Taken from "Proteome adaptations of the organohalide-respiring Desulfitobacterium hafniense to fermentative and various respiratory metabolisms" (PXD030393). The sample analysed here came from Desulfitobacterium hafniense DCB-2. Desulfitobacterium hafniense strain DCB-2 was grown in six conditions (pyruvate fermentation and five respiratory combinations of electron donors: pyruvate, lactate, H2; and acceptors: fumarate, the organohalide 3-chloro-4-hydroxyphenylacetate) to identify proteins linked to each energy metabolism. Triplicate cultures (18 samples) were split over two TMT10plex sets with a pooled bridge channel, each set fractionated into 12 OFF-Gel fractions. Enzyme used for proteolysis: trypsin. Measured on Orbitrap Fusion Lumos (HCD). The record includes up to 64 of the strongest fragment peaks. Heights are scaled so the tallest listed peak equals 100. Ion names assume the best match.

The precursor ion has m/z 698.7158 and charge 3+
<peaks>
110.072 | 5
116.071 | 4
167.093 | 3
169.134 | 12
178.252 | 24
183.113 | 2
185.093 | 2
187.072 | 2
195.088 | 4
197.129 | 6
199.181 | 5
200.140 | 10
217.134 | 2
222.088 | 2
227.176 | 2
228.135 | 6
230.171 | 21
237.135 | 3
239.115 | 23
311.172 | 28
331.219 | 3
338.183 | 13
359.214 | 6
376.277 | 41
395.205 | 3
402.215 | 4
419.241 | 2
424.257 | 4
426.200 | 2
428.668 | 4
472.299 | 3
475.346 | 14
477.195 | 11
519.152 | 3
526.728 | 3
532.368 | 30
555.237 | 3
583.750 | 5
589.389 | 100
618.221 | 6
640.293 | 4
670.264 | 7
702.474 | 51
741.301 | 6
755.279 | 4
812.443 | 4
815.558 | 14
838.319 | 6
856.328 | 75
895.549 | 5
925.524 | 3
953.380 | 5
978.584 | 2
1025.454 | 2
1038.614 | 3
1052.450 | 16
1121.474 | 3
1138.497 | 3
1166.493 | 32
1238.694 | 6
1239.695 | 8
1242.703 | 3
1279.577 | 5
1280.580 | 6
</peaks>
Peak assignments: 110.072 (imm H), 169.134 (int. PV-28), 187.072 (int. DA), 197.129 (int. PV), 199.181 (int. IL-28), 200.140 (int. NI-28), 227.176 (int. IL), 228.135 (int. NI), 230.171 (whole tag), 237.135 (int. HV), 239.115 (b2), 311.172 (int. PVN), 338.183 (b3), 376.277 (y1), 395.205 (b4), 424.257 (int. PVNI), 426.200 (int. DPVN), 428.668 (b8^2), 475.346 (y2), 477.195 (b9^2), 526.728 (b10^2), 532.368 (y3), 555.237 (b5), 583.750 (b11^2), 589.389 (y4), 640.293 (b12^2), 670.264 (b6), 702.474 (y5), 741.301 (b7), 815.558 (y6), 838.319 (b8-18), 856.328 (b8), 953.380 (b9), 1052.450 (b10), 1138.497 (a11), 1166.493 (b11), 1279.577 (b12), 1280.580 (b12 M+1)
Candidates:
1. THVGC(+57.02)DADPVNILLGGVK(+229.16)	99%
Chemical formula: C88[13C]4H153N24[15N]O28S
Calculated mass: 2093.1142 Da
Mass error: +5.4 ppm
Backbone bonds with an ion: 16 of 17
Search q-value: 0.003
Protein's organism: Desulfitobacterium hafniense
Neutral mass: 2093.126 Da